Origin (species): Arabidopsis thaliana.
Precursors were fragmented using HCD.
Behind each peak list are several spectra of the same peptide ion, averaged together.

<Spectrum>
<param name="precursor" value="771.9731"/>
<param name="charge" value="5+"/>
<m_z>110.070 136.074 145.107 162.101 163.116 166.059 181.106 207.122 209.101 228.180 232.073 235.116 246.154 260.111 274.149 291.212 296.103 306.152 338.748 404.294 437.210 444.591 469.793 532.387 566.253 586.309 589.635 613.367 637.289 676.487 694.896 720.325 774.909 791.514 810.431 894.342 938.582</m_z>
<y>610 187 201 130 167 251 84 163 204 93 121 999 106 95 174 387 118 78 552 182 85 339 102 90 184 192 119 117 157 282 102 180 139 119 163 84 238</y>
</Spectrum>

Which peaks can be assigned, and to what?
110.070 [imm. H] | 136.074 [imm. Y] | 145.107 [cleaved tag] | 181.106 [int HA-28] | 207.122 [int PH-28] | 209.101 [int HA] | 232.073 [int C(+57.02)A] | 235.116 [int PH] | 246.154 [a1] | 274.149 [b1] | 291.212 [y1] | 306.152 [int PHA] | 338.748 [y3^2] | 404.294 [y2] | 437.210 [b2] | 469.793 [y5^2] | 566.253 [b3] | 586.309 [y12^3] | 613.367 [y8^2] | 637.289 [b4] | 676.487 [y3] | 694.896 [y9^2] | 720.325 [b5-18] | 774.909 [y10^2] | 791.514 [y4] | 810.431 [y11^2] | 938.582 [y5]

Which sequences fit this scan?
(+144.10)-EYEATLEEC(+57.02)C(+57.02)AK(+144.10)DDPHAC(+57.02)YSTVFDK(+144.10)LK(+144.10)
Estimated confidence: almost certain, 99%
Alternative assignments: none